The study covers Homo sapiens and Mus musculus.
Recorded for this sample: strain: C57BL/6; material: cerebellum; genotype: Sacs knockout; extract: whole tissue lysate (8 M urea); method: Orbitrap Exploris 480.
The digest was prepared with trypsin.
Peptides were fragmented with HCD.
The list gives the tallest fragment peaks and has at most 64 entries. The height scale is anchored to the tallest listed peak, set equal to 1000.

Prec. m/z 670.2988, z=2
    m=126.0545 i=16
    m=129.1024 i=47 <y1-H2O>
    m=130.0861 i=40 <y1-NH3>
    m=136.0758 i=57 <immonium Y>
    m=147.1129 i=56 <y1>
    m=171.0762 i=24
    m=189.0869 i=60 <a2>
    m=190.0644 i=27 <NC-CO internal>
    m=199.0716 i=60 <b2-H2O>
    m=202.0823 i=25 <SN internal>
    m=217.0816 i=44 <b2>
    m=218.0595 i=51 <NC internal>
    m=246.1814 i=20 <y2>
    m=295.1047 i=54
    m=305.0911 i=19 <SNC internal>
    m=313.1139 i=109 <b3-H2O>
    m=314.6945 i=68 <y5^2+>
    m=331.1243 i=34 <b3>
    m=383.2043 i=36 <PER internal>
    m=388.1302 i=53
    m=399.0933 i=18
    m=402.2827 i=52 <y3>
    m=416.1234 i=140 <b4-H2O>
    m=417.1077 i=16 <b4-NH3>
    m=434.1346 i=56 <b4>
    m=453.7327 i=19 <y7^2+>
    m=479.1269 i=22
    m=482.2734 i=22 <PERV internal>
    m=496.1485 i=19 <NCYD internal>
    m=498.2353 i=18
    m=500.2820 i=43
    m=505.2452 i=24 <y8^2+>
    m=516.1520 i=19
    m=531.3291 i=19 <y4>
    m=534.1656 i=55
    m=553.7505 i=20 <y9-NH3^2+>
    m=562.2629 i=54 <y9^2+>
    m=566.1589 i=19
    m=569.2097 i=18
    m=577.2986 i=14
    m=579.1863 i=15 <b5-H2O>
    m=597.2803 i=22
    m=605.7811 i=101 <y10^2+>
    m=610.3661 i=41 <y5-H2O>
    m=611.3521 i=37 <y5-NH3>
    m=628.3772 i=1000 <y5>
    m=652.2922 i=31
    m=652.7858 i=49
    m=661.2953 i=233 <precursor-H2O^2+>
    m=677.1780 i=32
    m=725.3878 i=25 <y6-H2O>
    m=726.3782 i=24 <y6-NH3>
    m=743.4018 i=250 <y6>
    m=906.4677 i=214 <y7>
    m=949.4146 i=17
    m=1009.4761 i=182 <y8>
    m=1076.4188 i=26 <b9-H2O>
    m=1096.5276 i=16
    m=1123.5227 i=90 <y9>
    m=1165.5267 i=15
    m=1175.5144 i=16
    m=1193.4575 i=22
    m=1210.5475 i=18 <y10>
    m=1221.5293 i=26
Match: ESNCYDPERVK [very strong]
PTMs: none | Molecular formula: C55H86N16O21S | Precursor mass error: -3.3 ppm | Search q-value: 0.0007 | Order not fixed by the main ion series: none